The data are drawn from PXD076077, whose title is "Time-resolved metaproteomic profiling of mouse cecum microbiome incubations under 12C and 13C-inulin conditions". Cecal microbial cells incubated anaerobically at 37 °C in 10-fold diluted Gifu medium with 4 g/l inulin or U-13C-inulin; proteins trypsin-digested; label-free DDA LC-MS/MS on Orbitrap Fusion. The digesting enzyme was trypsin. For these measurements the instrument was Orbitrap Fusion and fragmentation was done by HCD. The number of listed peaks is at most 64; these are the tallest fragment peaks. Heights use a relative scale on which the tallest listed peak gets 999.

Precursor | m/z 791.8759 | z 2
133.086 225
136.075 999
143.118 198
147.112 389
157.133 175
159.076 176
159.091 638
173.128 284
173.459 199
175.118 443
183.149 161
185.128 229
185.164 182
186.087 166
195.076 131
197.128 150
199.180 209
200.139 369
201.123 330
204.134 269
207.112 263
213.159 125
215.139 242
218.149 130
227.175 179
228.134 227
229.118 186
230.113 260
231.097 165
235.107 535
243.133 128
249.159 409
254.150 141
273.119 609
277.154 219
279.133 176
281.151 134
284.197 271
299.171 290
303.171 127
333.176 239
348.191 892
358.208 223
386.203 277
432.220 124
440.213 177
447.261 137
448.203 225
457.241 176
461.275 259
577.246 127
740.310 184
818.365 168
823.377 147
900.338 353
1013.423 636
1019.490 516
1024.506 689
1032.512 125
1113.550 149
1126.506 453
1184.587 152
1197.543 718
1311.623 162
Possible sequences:
- SANIALIC[+57.0215]YEDGEK | 0.99
Mods: carbamidomethylation on C8
Calculated monoisotopic mass: 1581.7345 Da
Precursor error: +1.8 ppm
Explained intensity: 35%
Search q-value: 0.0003
Annotation:
133.086 225 n/a
136.075 999 immonium Y
143.118 198 n/a
147.112 389 y1
157.133 175 n/a
159.076 176 b2
159.091 638 n/a
173.128 284 n/a
173.459 199 n/a
175.118 443 n/a
183.149 161 n/a
185.128 229 n/a
185.164 182 n/a
186.087 166 n/a
195.076 131 n/a
197.128 150 n/a
199.180 209 n/a
200.139 369 n/a
201.123 330 n/a
204.134 269 n/a
207.112 263 n/a
213.159 125 n/a
215.139 242 n/a
218.149 130 n/a
227.175 179 n/a
228.134 227 n/a
229.118 186 n/a
230.113 260 n/a
231.097 165 n/a
235.107 535 n/a
243.133 128 n/a
249.159 409 n/a
254.150 141 n/a
273.119 609 b3
277.154 219 n/a
279.133 176 n/a
281.151 134 n/a
284.197 271 n/a
299.171 290 int ANI
303.171 127 n/a
333.176 239 y3
348.191 892 n/a
358.208 223 a4
386.203 277 b4
432.220 124 n/a
440.213 177 b5-17
447.261 137 n/a
448.203 225 y4
457.241 176 b5
461.275 259 n/a
577.246 127 y5
740.310 184 y6
818.365 168 n/a
823.377 147 n/a
900.338 353 y7
1013.423 636 y8
1019.490 516 n/a
1024.506 689 n/a
1032.512 125 n/a
1113.550 149 n/a
1126.506 453 y9
1184.587 152 n/a
1197.543 718 y10
1311.623 162 n/a